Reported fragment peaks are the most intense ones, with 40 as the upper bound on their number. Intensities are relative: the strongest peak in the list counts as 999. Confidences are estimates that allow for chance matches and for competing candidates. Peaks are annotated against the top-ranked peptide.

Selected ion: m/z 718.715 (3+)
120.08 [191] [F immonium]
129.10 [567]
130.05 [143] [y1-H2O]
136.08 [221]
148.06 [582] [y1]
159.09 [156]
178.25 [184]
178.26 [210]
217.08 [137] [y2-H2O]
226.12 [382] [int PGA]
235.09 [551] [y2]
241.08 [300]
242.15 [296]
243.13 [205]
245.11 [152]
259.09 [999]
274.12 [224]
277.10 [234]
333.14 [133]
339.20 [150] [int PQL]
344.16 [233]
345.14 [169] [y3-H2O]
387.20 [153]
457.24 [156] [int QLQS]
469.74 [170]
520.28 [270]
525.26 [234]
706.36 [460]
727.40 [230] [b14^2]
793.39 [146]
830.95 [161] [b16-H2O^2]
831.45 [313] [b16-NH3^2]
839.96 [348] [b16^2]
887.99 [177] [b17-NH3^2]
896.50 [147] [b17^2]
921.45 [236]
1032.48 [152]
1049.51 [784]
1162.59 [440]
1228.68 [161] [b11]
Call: QAFLARLKGQDPGAPQLQSE, 90%
Modified residues: none
Explained intensity: 36%
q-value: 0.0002
Source protein: G patch domain-containing protein 4 (GPATCH4, Q5T3I0)
Residues: 179-198
Species: Homo sapiens
Precursor neutral mass: 2153.123 Da
Order taken from the database: Q1-D11, P12-A14, P15-Q16

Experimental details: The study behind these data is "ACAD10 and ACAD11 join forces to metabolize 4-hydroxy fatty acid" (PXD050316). Material from Homo sapiens was analysed. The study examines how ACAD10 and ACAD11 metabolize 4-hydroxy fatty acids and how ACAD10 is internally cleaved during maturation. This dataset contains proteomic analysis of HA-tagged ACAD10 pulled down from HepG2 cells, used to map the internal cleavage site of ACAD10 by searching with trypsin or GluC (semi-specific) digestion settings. Recorded for this sample: material: cell lysate affinity pull-down; extract: anti-HA pull-down. The proteins underwent Glu-C digestion. These are HCD spectra acquired on Orbitrap Fusion Lumos.